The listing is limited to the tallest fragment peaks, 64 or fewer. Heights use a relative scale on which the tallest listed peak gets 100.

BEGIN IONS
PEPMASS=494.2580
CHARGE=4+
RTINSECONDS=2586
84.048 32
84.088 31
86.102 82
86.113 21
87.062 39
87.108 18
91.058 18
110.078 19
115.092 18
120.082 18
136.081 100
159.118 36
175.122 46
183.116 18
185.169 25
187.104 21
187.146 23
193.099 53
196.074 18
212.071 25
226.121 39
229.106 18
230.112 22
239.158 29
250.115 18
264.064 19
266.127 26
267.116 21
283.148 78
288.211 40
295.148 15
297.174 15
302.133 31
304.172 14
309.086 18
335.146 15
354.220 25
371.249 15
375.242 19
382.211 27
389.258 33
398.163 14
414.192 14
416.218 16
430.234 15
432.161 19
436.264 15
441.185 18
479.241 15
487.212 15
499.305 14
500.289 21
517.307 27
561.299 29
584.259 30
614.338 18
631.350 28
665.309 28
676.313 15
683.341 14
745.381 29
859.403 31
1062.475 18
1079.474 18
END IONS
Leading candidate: SVDPQGVVIGYNNNQTLR
Certainty: high
Lower-ranked matches: n/a
Modifications: none | Mass error: +3.2 ppm | Cleavages seen: 11 of 17 | Neutral mass: 1973.003 Da
Identified fragments:
mz,ion
175.122,y1 +R
288.211,y2 +L
389.258,y3 +T
517.307,y4 +Q
631.350,y5 +N
745.381,y6 +N
430.234,y7(2+) +N
187.104,b2 +SV
302.133,b3 +D
584.259,b6 +PQG
683.341,b7 +V
371.249,y3-H2O
499.305,y4-H2O
500.289,y4-NH3
614.338,y5-NH3
1062.475,y9-NH3
665.309,b7-H2O
159.118,a2
382.211,PQGV internal
398.163,DPQG internal

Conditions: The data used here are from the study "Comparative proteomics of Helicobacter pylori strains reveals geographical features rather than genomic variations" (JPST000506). Conditions of this sample: organism: Helicobacter pylori. Peptides were generated by digestion with trypsin.